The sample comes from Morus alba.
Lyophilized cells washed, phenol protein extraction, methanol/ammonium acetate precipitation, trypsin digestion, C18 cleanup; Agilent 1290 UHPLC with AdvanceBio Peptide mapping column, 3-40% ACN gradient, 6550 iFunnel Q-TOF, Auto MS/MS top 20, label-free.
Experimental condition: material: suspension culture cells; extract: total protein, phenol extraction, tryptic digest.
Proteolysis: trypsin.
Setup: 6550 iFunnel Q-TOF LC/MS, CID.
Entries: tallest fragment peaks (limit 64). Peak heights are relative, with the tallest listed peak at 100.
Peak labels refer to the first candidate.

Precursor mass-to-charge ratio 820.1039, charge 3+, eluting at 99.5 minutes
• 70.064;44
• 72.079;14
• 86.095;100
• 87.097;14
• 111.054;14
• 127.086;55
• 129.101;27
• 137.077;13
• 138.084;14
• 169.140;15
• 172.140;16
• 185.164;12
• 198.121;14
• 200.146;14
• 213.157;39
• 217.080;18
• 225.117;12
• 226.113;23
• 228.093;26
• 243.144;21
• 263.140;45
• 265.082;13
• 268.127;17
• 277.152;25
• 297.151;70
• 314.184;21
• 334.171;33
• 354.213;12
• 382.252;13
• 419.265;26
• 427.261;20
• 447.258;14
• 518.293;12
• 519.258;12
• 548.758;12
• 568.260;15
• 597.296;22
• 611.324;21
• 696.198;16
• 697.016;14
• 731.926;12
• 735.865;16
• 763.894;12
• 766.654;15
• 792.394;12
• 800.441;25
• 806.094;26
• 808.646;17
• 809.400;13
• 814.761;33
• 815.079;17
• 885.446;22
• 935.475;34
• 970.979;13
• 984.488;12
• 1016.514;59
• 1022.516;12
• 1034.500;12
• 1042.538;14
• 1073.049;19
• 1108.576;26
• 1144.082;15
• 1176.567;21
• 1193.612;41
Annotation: nothing assigned
Candidate peptides: unassigned
Observed mass: 2457.290 Da